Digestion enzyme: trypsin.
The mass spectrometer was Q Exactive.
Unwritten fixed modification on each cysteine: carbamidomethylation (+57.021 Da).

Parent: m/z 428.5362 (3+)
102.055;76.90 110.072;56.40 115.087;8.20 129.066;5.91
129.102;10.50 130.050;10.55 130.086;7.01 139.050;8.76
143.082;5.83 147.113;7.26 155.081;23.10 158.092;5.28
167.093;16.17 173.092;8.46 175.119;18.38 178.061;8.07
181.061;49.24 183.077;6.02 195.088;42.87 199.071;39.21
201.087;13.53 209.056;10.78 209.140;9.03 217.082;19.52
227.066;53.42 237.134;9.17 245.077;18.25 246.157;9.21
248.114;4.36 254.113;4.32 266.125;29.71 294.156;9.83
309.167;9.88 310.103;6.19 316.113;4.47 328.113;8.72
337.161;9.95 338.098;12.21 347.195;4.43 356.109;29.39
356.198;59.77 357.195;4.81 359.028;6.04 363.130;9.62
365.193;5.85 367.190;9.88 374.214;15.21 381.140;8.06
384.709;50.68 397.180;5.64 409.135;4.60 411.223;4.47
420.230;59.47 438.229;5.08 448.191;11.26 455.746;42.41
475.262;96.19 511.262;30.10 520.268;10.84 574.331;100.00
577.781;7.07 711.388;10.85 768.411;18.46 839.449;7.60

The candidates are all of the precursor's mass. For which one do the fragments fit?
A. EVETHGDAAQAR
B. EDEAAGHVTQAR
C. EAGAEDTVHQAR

B
The b and y ion matches total 4 for A, 15 for B and 7 for C.

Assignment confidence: 99%
Fragment matches: y1 = 175.119 | y2 = 246.157 | y3 = 374.214 | y4 = 475.262 | y5 = 574.331 | y6 = 711.388 | y6++ = 356.198 | y7 = 768.411 | y7++ = 384.709 | y8 = 839.449 | y8++ = 420.230 | y9++ = 455.746 | y10++ = 520.268 | y11++ = 577.781 | b2 = 245.077 | y1-NH3 = 158.092 | y6-H2O++ = 347.195 | y8-H2O++ = 411.223 | y10-H2O++ = 511.262 | b2-H2O = 227.066 | b3-H2O = 356.109 | a1 = 102.055 | a2 = 217.082 | internal AA-CO = 115.087 | internal AG = 129.066 | internal AA = 143.082 | internal GH-CO = 167.093 | internal EA-CO = 173.092 | internal EA-H2O = 183.077 | internal GH = 195.088 | internal EA = 201.087 | internal HV-CO = 209.140 | internal HV = 237.134 | internal AGH = 266.125 | internal GHV = 294.156 | internal DEA = 316.113 | internal AAGH = 337.161 | internal AGHV = 365.193 | imm H = 110.072